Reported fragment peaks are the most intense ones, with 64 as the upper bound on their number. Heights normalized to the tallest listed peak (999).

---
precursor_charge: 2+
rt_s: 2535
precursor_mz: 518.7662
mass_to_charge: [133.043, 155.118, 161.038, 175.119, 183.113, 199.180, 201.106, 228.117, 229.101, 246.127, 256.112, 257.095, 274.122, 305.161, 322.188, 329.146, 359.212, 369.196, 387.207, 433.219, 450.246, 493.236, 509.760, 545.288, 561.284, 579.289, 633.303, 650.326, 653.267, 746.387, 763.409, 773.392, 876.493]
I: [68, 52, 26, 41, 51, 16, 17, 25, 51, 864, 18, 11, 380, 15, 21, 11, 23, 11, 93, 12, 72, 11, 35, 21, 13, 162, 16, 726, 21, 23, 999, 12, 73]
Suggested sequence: C[+57.0215]LIAEQFR
ID confidence: very strong
PTMs: carbamidomethylation on C1
Monoisotopic mass: 1035.5172 Da
Error: +0.7 ppm
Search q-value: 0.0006
Observed mass: 1035.518 Da
Stretches of unproven order: none
Peak annotations: 175.119 y1 | 322.188 y2 | 450.246 y3 | 579.289 y4 | 650.326 y5 | 763.409 y6 | 876.493 y7 | 274.122 b2 | 387.207 b3 | 305.161 y2-NH3 | 433.219 y3-NH3 | 561.284 y4-H2O | 633.303 y5-NH3 | 746.387 y6-NH3 | 256.112 b2-H2O | 369.196 b3-H2O | 133.043 a1 | 246.127 a2 | 359.212 a3 | 509.760 prec-H2O++ | 329.146 AEQ internal

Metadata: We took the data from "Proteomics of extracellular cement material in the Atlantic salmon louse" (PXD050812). Source species: Lepeophtheirus salmonis. Recorded for this sample: material: cement (egg string material); time: adult female; extract: SDS-PAGE gel band at 100 kDa. Enzymatic digestion was performed using trypsin. Fragmentation by HCD; spectra measured on Orbitrap Eclipse.